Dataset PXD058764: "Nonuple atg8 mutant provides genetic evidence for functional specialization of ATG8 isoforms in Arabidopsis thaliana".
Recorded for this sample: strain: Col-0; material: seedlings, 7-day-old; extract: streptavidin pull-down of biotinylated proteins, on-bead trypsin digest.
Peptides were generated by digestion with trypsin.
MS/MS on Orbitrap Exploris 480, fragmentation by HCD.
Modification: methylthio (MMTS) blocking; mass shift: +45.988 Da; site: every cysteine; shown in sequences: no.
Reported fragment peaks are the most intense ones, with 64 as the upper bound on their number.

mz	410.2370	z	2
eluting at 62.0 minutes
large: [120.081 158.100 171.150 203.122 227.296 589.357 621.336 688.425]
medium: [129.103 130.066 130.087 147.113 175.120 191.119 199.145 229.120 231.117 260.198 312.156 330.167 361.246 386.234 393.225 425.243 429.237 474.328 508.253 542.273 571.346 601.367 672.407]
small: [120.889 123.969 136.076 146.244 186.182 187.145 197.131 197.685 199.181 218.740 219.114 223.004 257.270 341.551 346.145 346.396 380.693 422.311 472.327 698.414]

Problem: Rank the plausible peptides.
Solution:
  MVDLTLK | very high, 99%

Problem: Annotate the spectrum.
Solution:
y1-H2O: 129.103
y1-NH3: 130.087
y1: 147.113
a2: 203.122
internal DL: 229.120
b2: 231.117
y2: 260.198
internal DLT-H2O: 312.156
internal DLT: 330.167
b3: 346.145
y3: 361.246
internal VDLT: 429.237
y4: 474.328
y5-H2O: 571.346
y5: 589.357
y6: 688.425

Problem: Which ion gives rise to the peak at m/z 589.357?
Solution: The peak at m/z 589.357 belongs to y5, i.e. the last 5 residues (DLTLK), charge 1+.

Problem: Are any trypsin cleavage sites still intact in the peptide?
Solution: No.

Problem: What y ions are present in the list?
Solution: y1, y2, y3, y4, y5 and y6.

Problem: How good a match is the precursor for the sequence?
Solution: The mass error is +2.8 ppm, as the calculated m/z is 410.2359.